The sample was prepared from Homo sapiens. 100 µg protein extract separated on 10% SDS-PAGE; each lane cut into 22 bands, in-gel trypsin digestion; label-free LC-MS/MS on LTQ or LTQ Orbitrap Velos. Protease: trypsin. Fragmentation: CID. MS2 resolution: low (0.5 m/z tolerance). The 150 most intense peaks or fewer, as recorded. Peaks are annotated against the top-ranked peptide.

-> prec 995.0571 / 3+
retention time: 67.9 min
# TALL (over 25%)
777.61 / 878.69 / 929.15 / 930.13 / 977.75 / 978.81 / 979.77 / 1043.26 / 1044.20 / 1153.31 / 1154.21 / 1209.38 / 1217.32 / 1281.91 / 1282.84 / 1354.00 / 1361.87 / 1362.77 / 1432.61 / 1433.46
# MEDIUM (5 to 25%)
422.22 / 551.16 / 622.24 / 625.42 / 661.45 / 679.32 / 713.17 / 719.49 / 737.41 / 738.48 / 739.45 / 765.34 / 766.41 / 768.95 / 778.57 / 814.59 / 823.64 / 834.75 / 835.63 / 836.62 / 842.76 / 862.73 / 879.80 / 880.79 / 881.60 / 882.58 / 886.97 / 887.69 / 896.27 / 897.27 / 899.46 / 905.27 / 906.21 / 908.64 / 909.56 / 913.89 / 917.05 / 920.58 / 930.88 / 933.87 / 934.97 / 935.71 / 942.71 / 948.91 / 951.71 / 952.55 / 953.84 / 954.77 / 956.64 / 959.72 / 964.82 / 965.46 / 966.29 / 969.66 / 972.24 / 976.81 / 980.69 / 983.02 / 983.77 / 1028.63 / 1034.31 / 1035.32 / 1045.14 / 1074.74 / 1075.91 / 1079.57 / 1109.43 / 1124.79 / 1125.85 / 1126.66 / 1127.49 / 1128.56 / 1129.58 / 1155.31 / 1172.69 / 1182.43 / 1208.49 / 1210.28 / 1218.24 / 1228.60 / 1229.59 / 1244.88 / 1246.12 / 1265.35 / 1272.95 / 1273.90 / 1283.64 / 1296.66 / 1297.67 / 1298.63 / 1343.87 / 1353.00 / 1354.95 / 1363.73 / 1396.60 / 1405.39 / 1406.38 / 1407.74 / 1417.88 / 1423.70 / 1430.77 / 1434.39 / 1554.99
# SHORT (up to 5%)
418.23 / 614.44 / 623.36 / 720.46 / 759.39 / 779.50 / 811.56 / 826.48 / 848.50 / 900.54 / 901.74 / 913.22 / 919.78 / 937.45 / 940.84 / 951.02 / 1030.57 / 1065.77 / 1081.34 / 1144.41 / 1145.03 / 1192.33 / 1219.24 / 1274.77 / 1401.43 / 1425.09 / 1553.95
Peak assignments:
ion	m/z
y5	622.24
y6 +D	737.41
y9 +QDV	1079.57
y11 +GC[Carbamidomethyl]	1296.66
y12++ +K	713.17
y13++ +E	777.61
y14++ +D	834.75
y15++ +S	878.69
y16++ +T	929.15
y17++ +V	978.81
y18++ +E	1043.26
y19++ +Y	1124.79
y20++ +G	1153.31
y21++ +Q	1217.32
y22++ +E	1281.91
b3 +C[Propionamide]SC[Carbamidomethyl]	422.22
b4 +E	551.16
b5 +Q	679.32
b9	1127.49
b10 +T	1228.60
b18++	1074.74
b21++ +VDE	1246.12
b9-H2O	1109.43
y23++ or b23++	1361.87
y24++ or b24++	1405.39
y5 isotope	623.36
y6 isotope	738.48
b9 isotope	1128.56
b10 isotope	1229.59
Putative IDs:
1) C[Propionamide]SC[Carbamidomethyl]EQGYEVTSDEKGC[Carbamidomethyl]QDVDEC[Carbamidomethyl]ASR, likely
Measured neutral mass: 2982.149 Da